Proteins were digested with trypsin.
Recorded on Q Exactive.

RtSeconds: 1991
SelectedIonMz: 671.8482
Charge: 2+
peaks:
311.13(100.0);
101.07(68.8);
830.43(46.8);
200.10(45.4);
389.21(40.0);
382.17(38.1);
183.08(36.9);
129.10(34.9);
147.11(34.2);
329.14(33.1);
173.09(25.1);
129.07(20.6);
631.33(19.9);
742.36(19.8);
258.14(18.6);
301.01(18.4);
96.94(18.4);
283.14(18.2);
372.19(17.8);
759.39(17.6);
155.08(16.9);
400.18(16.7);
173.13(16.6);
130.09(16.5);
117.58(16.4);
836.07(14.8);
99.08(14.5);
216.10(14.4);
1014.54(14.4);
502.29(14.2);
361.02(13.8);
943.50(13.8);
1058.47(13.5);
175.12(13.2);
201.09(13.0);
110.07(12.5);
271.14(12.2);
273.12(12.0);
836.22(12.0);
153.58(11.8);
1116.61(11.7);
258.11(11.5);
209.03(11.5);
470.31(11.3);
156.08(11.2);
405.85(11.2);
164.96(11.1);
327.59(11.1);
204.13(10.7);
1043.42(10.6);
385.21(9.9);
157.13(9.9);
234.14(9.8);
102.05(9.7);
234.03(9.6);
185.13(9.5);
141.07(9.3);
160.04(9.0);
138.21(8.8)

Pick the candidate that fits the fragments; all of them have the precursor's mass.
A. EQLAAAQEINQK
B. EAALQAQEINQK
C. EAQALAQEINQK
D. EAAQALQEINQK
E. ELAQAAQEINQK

C, namely EAQALAQEINQK.

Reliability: near certain, 99%
Assignments: 101.07 (imm Q), 102.05 (a1), 129.10 (y1-H2O), 130.09 (y1-NH3), 147.11 (y1), 157.13 (int AL-CO), 173.09 (a2), 183.08 (b2-H2O), 185.13 (int AL), 200.10 (int AQ), 201.09 (b2), 258.11 (int QE), 258.14 (y2-NH3), 271.14 (int AQA), 311.13 (b3-H2O), 329.14 (b3), 372.19 (y3-NH3), 382.17 (b4-H2O), 389.21 (y3), 400.18 (b4), 502.29 (y4), 631.33 (y5), 742.36 (y6-NH3), 759.39 (y6), 830.43 (y7), 943.50 (y8), 1014.54 (y9)